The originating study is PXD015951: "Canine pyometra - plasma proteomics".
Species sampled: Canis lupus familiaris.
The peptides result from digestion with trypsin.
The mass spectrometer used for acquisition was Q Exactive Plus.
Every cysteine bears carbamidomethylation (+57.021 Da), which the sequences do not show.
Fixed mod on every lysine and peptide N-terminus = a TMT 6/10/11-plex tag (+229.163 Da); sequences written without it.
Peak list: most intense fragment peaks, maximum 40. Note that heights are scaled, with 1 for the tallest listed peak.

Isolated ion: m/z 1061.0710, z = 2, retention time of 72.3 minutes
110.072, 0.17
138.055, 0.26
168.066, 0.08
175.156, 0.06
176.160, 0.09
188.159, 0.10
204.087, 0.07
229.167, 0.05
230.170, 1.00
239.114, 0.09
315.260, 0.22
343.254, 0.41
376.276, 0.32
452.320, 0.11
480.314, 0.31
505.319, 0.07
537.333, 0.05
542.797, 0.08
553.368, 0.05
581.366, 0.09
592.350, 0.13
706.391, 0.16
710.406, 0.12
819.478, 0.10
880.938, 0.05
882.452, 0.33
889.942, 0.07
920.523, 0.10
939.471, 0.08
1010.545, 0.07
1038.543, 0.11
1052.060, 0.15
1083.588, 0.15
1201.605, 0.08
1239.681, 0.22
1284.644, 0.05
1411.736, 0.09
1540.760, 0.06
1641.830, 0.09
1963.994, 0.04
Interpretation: LHTEGDGVYTLNSEK, probability 99%
PTMs: only the fixed ones
Molecular formula: C87[13C]8H151N21[15N]2O31
Mass error: +5.6 ppm
Share of listed intensity explained: 85%
Bond coverage: 13 of 14
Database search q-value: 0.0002
Observed mass: 2120.127 Da
Stretches of unproven order: G5-D6
Peak assignments: 230.17 is whole tag | 343.25 is b1 | 882.45 is b6 | 376.28 is y1 | 480.31 is b2 | 1239.68 is y9 | 315.26 is a1 | 110.07 is imm(H) | 706.39 is y4 | 1052.06 is precursor-H2O++ | 1083.59 is y7 | 592.35 is y3 | 710.41 is b4 | 1038.54 is b8 | 452.32 is a2 | 920.52 is y6 | 819.48 is y5 | 1641.83 is y13 | 581.37 is b3 | 1411.74 is y11 | 239.11 is HT internal | 939.47 is b7 | 1201.61 is b9 | 889.94 is y14++ | 505.32 is y2 | 1010.55 is a8 | 1540.76 is y12 | 1284.64 is b10-H2O | 553.37 is a3 | 880.94 is y14-H2O++